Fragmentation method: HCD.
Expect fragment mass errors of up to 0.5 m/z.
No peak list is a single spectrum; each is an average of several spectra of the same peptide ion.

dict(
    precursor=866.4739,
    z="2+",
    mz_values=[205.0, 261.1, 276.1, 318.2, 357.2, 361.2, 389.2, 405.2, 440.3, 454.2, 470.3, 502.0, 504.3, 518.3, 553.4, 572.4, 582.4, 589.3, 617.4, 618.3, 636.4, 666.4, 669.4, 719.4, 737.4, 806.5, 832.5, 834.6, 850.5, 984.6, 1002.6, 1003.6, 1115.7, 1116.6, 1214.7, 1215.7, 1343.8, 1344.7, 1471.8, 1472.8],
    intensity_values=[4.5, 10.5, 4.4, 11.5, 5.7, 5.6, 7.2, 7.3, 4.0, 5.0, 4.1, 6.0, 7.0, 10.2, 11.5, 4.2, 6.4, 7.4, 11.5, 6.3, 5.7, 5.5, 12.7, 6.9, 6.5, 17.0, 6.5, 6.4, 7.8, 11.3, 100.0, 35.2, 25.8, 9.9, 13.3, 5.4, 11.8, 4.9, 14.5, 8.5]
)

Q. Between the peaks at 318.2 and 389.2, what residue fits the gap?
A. The step is 71.0; alanine (A) has residue mass 71.0 and matches it.

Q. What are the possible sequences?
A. LM[+15.9949]GAEVIPVHSGSATL[+6.0201]K (99%)

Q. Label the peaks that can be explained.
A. 261.1 b2, 318.2 b3, 361.2 a4, 389.2 b4, 502.0 y10++, 518.3 b5, 582.4 y6, 589.3 a6, 617.4 b6, 669.4 y7, 806.5 y8, 984.6 y10-H2O, 1002.6 y10, 1003.6 y10 isotope, 1115.7 y11, 1116.6 y11 isotope, 1214.7 y12, 1215.7 y12 isotope, 1343.8 y13, 1344.7 y13 isotope, 1471.8 y15, 1472.8 y15 isotope

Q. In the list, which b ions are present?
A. b2, b3, b4, b5 and b6.

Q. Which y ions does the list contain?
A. y6, y7, y8, y10, y11, y12, y13 and y15.

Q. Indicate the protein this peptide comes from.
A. Tryptophan synthase beta chain (trpB, P0A879), residues 151 to 167.

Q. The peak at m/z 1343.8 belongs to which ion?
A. m/z 1343.8 is due to y13, that is, the last 13 residues (EVIPVHSGSATLK), charge 1+.